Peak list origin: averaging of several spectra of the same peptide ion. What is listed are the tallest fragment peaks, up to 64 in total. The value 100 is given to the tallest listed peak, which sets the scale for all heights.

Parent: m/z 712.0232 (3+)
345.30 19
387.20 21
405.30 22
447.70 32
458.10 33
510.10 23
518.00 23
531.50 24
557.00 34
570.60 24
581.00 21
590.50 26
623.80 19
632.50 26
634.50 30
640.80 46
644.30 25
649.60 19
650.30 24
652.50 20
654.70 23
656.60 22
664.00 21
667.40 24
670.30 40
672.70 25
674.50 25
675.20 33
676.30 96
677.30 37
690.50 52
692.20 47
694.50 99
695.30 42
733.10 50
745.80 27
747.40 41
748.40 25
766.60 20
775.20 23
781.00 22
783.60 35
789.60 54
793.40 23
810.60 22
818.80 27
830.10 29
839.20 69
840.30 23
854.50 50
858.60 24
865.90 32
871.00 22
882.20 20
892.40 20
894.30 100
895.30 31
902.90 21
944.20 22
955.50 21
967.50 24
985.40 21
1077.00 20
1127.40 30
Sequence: DNDLVILATDGIFDNIEEK (high, 99%)
Elemental formula: C93H148N22O35
Calculated mass: 2133.0477 Da
Intensity explained: 46%
Bond coverage: 10 of 18
Protein: 5-azacytidine resistance protein azr1 (azr1, Q09189)
Location: 204-222
Taxon: Schizosaccharomyces pombe
Matched peaks: 405.30 y3 +EEK, 747.40 y6 +DNI, 894.30 y7 +F, 447.70 y7^2+, 590.50 y10^2+ +DGI, 640.80 y11^2+ +T, 676.30 y12^2+ +A, 733.10 y13^2+ +L, 789.60 y14^2+ +I, 839.20 y15^2+ +V, 458.10 b4, 557.00 b5 +V, 670.30 b6 +I, 854.50 b8 +LA, 955.50 b9 +T, 1127.40 b11 +DG, 694.50 b13^2+ +IF, 865.90 b16^2+ +DNI, 387.20 y3-H2O, 748.40 y6 isotope, 895.30 y7 isotope

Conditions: The sample comes from Schizosaccharomyces pombe. The technique used to fragment the peptides was CID. The fragment scans are low resolution (about ±0.5 m/z).